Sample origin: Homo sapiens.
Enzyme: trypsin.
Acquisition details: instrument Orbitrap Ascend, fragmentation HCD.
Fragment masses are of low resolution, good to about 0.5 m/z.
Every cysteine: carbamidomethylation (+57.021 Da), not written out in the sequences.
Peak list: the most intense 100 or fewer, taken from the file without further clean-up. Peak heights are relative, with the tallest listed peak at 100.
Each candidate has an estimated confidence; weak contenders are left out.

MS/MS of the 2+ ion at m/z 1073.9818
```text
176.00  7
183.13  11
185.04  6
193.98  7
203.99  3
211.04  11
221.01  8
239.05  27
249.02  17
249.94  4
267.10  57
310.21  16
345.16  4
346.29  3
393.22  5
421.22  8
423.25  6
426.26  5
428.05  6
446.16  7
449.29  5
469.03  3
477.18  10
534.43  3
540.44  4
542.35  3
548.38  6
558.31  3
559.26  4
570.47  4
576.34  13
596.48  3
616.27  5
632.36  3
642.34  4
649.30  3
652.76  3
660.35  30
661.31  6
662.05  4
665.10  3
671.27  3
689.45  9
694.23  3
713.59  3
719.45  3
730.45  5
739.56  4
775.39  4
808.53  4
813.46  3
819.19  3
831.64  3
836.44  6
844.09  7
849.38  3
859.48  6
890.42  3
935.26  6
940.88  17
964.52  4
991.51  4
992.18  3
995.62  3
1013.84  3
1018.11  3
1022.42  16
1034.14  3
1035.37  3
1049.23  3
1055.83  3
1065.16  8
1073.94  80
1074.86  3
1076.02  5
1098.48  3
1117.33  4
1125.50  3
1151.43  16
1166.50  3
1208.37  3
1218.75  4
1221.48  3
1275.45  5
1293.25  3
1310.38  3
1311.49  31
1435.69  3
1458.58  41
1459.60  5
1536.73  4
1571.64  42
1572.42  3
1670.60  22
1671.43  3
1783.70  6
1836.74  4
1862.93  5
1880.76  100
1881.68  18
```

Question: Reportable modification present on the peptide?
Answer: Yes. Present: a heavy SILAC label on R17.

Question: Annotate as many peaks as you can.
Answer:
y1 +R[Label:13C(6)15N(4)] 185.04
y2 +C 345.16
y3 +T 446.16
y4 +L 559.26
y5 +T 660.35
y6 +D 775.39
y7 +C 935.26
y8 +S 1022.42
y9 +E 1151.43
y10 +C 1311.49
y11 +F 1458.58
y12 +L 1571.64
y13 +V 1670.60
y14 +L 1783.70
y15 +P 1880.76
y15(2+) 940.88
b2 +HE 267.10
b4 +PL 477.18
b5 +V 576.34
b6 +L 689.45
b7 +F 836.44
b9 +CE 1125.50
y4-NH3 542.35
y5-H2O 642.34
y15-H2O 1862.93
b2-H2O 249.02
b5-H2O 558.31
a2 239.05
a4 449.29
a5 548.38
a7 808.53
y13 isotope 1671.43
y15 isotope 1881.68

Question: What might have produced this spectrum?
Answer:
* HEPLVLFCESCDTLTCR[Label:13C(6)15N(4)], probability 99%

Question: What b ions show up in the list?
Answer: b2, b4, b5, b6, b7 and b9.

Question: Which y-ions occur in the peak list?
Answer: y1, y2, y3, y4, y5, y6, y7, y8, y9, y10, y11, y12, y13, y14 and y15.

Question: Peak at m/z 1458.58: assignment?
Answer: The peak at m/z 1458.58 belongs to y11, i.e. the last 11 residues (FCESCDTLTCR), charge 1+.